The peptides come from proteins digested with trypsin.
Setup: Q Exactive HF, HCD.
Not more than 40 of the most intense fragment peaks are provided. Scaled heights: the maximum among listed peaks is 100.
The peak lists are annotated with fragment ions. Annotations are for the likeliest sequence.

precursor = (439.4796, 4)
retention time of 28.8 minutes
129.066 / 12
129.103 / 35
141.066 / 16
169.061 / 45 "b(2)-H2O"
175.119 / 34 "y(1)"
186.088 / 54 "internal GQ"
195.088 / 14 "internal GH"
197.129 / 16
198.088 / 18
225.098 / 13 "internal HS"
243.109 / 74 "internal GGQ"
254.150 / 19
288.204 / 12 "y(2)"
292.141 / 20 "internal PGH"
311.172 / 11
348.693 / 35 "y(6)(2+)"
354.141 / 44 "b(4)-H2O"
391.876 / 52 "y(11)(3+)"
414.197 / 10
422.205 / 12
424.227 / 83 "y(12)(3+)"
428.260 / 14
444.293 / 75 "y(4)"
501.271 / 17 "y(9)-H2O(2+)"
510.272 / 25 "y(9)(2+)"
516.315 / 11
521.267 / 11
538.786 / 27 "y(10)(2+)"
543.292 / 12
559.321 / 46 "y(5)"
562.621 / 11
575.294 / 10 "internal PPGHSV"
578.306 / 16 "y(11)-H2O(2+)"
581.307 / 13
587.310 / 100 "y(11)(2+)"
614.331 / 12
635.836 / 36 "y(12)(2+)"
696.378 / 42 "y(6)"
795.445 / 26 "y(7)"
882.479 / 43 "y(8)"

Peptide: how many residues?
It contains 17 residues.

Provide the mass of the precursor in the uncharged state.
Applying (m/z − 1.00728) × 4 yields 1753.889 Da.

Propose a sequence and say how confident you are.
EGGQLPPGHSVHDGVLR
Estimated confidence: very high, 99%

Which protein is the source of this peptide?
Basement membrane-specific heparan sulfate proteoglycan core protein (A0A481BCW8), residues 3448 to 3464; the same sequence is also encoded elsewhere (other genes: 12).

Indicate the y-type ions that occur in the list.
y1, y2, y4, y5, y6, y7, y8, y9, y10, y11 and y12.